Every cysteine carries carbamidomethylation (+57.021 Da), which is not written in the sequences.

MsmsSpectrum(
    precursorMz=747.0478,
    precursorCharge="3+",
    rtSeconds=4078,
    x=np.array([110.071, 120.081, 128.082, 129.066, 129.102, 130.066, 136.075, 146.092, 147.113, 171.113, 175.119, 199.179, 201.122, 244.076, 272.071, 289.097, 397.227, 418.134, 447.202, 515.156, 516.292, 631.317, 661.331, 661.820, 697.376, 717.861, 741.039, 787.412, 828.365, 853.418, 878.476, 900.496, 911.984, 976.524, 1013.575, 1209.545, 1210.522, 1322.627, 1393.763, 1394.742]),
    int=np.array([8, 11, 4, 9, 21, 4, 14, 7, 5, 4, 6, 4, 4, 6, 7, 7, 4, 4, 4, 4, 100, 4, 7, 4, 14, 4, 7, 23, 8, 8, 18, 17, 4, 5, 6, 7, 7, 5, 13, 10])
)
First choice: QCEGGSVKPPWLLGVDPPFR [90%]
Elemental formula: C102H155N27O28S; Theoretical neutral mass: 2238.1256 Da; Neutral mass: 2238.122 Da; Order taken from the database: Q1-C2, G4-K8, P9-W11, G14-V15, P17-F19
Fragment matches: 516.292 [y4], 787.412 [y7], 900.496 [y8], 697.376 [y12^2+], 1393.763 [y12], 120.081 [immonium F], 828.365 [b8-18], 853.418 [b16-18^2+], 289.097 [b2], 741.039 [p-18^3+], 661.331 [b12-18^2+], 1209.545 [b11-17], 272.071 [b2-17], 175.119 [y1], 1013.575 [y9], 1322.627 [b12-17], 515.156 [b5-17], 631.317 [y5], 717.861 [b13-18^2+], 418.134 [b3], 661.820 [b12-17^2+], 171.113 [LG internal]

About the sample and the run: The study covers Homo sapiens and Mus musculus. Proteins were proteolysed with trypsin. Fragmentation mode: HCD.